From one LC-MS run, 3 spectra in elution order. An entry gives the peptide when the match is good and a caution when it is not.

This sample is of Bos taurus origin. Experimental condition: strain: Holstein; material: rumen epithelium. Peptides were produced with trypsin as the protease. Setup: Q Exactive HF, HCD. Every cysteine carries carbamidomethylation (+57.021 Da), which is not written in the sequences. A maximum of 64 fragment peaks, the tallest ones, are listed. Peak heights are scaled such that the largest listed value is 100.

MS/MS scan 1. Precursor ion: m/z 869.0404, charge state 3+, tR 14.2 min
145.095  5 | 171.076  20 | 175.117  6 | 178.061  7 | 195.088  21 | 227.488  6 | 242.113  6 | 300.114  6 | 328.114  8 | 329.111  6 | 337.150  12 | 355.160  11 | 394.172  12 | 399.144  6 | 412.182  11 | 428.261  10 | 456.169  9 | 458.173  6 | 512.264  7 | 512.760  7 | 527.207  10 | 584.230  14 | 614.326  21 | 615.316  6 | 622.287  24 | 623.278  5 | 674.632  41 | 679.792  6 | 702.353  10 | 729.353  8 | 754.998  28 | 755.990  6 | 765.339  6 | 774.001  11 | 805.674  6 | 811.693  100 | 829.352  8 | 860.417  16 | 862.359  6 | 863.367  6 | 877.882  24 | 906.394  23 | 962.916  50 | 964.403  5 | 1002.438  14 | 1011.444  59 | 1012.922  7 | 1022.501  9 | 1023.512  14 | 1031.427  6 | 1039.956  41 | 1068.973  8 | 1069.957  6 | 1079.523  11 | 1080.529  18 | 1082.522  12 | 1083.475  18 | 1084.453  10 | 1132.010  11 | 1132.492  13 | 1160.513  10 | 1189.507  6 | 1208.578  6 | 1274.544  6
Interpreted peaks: 175.117 y1 +R, 428.261 y4 +VGP, 614.326 y6 +GE, 729.353 y7 +D, 622.287 y12++, 679.792 y13++ +D, 829.352 y16++ +P[Oxidation]GE, 877.882 y17++ +P, 906.394 y18++ +G, 962.916 y19++ +P[Oxidation], 1011.444 y20++ +P, 1039.956 y21++ +G, 1083.475 y22++ +S, 1132.010 y23++ +P, 1160.513 y24++ +G, 811.693 y25+++ +P[Oxidation], 1274.544 y26++ +D, 527.207 b6, 584.230 b7 +G, 1002.438 y20-H2O++, 863.367 parent-NH3+++, 171.076 int P[Oxidation]G, 242.113 int GPS, 355.160 int P[Oxidation]GPS, 412.182 int P[Oxidation]GPSG
Sequence: GDP[Oxidation]GPSGPP[Oxidation]GPP[Oxidation]GEDGERGDDGEVGPR
How sure: fair
Lower-ranked matches: none

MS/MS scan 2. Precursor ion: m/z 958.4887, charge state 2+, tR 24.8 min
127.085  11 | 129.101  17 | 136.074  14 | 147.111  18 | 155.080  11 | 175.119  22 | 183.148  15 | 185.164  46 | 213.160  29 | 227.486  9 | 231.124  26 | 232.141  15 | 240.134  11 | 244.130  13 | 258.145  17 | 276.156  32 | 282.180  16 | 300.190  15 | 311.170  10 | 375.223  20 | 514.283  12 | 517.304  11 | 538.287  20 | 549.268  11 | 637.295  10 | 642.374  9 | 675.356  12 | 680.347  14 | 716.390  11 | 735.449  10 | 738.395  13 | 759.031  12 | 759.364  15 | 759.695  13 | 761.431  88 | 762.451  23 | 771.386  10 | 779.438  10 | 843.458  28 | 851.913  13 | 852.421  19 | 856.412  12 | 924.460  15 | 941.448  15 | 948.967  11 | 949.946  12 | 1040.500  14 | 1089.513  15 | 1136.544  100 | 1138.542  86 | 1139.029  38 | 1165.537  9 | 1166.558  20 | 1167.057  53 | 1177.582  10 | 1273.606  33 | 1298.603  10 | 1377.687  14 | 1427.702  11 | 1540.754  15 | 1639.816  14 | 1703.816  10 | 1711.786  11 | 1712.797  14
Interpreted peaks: 147.111 y1 +K, 276.156 y2 +E, 375.223 y3 +V, 538.287 y4 +Y, 738.395 y6 +SL, 924.460 y8 +AD, 1136.544 y10 +PD, 1273.606 y11 +H, 637.295 y11++, 851.913 y15++, 213.160 b2 +VI, 300.190 b3 +S, 514.283 b5 +VD, 642.374 b6 +K, 779.438 b7 +H, 1177.582 b11, 1377.687 b13 +SL, 1540.754 b14 +Y, 1639.816 b15 +V, 129.101 y1-H2O, 258.145 y2-H2O, 282.180 b3-H2O, 761.431 b7-H2O, 680.347 b13-H2O++, 185.164 a2, 948.967 parent-H2O++, 244.130 int DK, 136.074 immonium Y, 852.421 y15++ M+1
Sequence: VISVDKHPDADSLYVEK as its M+1 isotope
How sure: firm
Lower-ranked matches: none

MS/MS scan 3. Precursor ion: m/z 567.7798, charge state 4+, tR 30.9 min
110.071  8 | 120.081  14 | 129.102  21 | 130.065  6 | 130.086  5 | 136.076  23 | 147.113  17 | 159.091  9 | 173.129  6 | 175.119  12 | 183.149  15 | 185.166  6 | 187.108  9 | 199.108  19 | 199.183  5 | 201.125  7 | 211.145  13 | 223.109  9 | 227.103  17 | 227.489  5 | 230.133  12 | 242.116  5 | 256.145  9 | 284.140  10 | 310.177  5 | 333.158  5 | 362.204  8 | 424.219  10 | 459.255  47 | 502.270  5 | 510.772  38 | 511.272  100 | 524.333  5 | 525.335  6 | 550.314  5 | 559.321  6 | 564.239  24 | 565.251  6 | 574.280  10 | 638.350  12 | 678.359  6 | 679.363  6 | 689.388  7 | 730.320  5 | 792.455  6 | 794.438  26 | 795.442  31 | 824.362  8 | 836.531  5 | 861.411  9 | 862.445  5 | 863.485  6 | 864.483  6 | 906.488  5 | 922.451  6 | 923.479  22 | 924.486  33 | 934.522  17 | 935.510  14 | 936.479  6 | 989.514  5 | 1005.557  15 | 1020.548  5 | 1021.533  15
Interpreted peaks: 147.113 y1 +K, 362.204 y4 +GSA, 459.255 y5 +P, 230.133 y5++, 574.280 y6 +D, 824.362 y8 +SY, 564.239 b5, 861.411 b8 +PSL, 989.514 b9 +K, 129.102 y1-H2O, 130.086 y1-NH3, 201.125 y2-NH3, 730.320 b7-H2O, 110.071 immonium H, 136.076 immonium Y, 159.091 immonium W
Sequence: EIS[Dehydrated]HDPSLKPWTASYDPGSAK
How sure: speculative
Lower-ranked matches: EISHD[Dehydrated]PSLKPWTASYDPGSAK (speculative); E[Dehydrated]ISHDPSLKPWTASYDPGSAK (speculative); EISHDPS[Dehydrated]LKPWTASYDPGSAK (speculative)
These differ only in where the modification sits.